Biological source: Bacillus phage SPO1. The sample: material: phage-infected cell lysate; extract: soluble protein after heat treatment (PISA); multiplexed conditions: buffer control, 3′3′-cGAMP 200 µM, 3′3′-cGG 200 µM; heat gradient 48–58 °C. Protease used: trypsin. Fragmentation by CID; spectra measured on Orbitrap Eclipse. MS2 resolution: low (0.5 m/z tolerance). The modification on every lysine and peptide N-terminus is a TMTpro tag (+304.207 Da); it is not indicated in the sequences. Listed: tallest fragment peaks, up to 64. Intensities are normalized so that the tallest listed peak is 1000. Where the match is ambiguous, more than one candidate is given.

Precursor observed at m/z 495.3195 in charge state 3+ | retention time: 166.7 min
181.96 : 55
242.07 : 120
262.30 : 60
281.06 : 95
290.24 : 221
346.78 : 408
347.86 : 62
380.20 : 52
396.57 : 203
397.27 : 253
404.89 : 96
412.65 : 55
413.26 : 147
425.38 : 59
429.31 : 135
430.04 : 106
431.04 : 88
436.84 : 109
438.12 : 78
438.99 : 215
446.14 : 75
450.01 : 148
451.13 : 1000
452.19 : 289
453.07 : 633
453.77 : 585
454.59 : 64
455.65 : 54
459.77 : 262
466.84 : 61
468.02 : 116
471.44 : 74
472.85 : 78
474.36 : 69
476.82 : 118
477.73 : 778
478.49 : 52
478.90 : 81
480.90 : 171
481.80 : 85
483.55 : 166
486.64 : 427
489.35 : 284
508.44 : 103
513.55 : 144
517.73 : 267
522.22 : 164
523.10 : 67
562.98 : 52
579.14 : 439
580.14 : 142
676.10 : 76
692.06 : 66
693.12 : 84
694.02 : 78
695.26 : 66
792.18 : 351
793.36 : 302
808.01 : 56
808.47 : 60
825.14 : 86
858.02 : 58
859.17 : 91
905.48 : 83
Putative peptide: ALFGVLQK (confidence 90%)
Precursor error: -3.5 ppm | Matched intensity: 35% | Precursor neutral mass: 1482.937 Da
Assigned peaks:
y2++ 290.24
y3++ or b4++ 346.78
b5++ or y4++ 396.57
y1 451.13
y1 isotope 452.19
b6++ 453.07
y2 579.14
y2 isotope 580.14
b4 693.12
b5 792.18
b6 905.48